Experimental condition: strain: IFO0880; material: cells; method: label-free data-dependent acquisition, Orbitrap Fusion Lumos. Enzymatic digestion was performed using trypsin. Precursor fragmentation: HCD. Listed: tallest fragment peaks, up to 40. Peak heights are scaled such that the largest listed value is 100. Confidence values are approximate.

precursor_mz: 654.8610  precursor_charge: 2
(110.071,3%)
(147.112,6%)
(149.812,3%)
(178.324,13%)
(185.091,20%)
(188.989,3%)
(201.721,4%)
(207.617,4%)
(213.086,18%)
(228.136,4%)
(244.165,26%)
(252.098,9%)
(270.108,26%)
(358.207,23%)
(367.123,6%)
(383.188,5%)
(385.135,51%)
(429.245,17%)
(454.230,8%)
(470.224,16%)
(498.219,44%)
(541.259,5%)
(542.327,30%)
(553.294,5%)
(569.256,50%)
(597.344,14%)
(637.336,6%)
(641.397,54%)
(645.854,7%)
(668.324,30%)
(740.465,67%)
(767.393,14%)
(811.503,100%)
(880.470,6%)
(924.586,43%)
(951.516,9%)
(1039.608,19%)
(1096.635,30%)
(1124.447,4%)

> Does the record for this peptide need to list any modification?
No, none.

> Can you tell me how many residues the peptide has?
13 residues long.

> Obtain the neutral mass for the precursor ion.
From (m/z − 1.00728) × 2 we get 1307.707 Da.

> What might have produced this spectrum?
DPGDLAVVLANPK (almost certain)

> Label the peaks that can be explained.
y1+ 147.112; a2+ 185.091; b2+ 213.086; y2+ 244.165; b3-H2O+ 252.098; b3+ 270.108; y3+ 358.207; b4-H2O+ 367.123; b4+ 385.135; y4+ 429.245; internal PGDLA 454.230; a5+ 470.224; b5+ 498.219; a6+ 541.259; y5+ 542.327; internal PGDLAV 553.294; b6+ 569.256; y12++ 597.344; y6+ 641.397; precursor-H2O++ 645.854; b7+ 668.324; y7+ 740.465; b8+ 767.393; y8+ 811.503; b9+ 880.470; y9+ 924.586; b10+ 951.516; y10+ 1039.608; y11+ 1096.635

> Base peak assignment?
Ion y8+ is the peak at m/z 811.503: the last 8 residues (AVVLANPK), charge 1+.

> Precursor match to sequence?
Calculated m/z: 654.8615; error: -0.8 ppm.